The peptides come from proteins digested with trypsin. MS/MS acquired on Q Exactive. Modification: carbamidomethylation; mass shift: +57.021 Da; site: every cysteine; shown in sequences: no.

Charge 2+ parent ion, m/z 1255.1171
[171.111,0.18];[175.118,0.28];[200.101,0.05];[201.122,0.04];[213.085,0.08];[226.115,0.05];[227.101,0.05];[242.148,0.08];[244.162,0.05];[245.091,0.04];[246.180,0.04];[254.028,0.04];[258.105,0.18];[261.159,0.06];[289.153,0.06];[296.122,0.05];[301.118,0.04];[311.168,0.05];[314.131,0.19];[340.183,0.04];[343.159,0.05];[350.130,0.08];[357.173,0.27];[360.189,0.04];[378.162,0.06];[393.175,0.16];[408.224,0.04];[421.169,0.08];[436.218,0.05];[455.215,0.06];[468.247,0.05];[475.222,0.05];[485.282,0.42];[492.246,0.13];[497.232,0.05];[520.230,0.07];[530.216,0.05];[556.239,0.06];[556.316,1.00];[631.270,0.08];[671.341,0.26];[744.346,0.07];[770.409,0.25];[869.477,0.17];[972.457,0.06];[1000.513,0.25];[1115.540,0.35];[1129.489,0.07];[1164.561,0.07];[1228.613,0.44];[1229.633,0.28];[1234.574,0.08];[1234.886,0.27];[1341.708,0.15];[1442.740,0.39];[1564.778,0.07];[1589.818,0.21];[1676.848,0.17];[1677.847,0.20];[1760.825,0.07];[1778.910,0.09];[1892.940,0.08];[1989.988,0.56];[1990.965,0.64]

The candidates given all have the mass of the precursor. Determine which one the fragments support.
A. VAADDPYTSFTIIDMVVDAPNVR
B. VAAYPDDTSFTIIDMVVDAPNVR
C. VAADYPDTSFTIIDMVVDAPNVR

The peptide is VAADYPDTSFTIIDMVVDAPNVR (C). The number of matched b and y ions is 16 for A, 16 for B and 19 for C.

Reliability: almost certain
Labelled peaks:
mz,ion
171.111,b2
175.118,y1
213.085,internal-PD
242.148,b3
258.105,internal-AAD
296.122,internal-PDT-18
311.168,internal-PNV
314.131,internal-PDT
350.130,internal-ADY
357.173,b4
421.169,internal-AADY
468.247,y4-17
485.282,y4
520.230,b5
556.316,y5
671.341,y6
770.409,y7
869.477,y8
1000.513,y9
1115.540,y10
1228.613,y11
1341.708,y12
1442.740,y13
1589.818,y14
1676.848,y15
1677.847,y15 iso1
1892.940,y17
1989.988,y18